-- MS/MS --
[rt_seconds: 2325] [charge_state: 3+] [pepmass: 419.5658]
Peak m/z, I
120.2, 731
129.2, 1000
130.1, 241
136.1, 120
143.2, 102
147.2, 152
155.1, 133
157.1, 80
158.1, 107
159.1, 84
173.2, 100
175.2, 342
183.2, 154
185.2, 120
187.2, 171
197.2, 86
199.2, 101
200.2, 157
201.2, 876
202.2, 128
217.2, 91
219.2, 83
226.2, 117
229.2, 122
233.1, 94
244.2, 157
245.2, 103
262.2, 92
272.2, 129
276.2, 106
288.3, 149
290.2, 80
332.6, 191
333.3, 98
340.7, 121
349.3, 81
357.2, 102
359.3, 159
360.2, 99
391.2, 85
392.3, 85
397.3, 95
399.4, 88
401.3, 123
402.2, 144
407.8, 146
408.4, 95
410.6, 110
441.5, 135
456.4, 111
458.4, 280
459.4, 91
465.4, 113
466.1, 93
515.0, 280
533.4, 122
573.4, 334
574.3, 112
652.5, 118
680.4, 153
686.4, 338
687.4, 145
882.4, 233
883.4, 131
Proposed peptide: DLVDKLDVSPR, 0.99
Mods: none; Elemental formula: C54H93N15O19; Calculated monoisotopic mass: 1255.6772 Da; Backbone bonds with an ion: 9 of 10; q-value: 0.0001; Species: Exaiptasia diaphana; Order not fixed by the main ion series: D1-L2
Identified fragments:
y_1 +R 175.2
y_2 +P 272.2
y_3 +S 359.3
y_4 +V 458.4
y_5 +D 573.4
y_6 +L 686.4
y_7++ +K 407.8
y_8++ +D 465.4
y_9++ +V 515.0
b_2 +DL 229.2
y_1-H2O 157.1
y_1-NH3 158.1
a_2 201.2
y_4 isotope 459.4
y_5 isotope 574.3
y_6 isotope 687.4

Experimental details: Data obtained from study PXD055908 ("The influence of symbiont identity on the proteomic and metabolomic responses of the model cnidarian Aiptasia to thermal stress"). Sample origin: Exaiptasia diaphana. enzyme=trypsin. Spectra were acquired by HCD fragmentation; the instrument was Orbitrap Fusion Lumos. Fragments were measured at unit resolution, so match them within 0.5 m/z.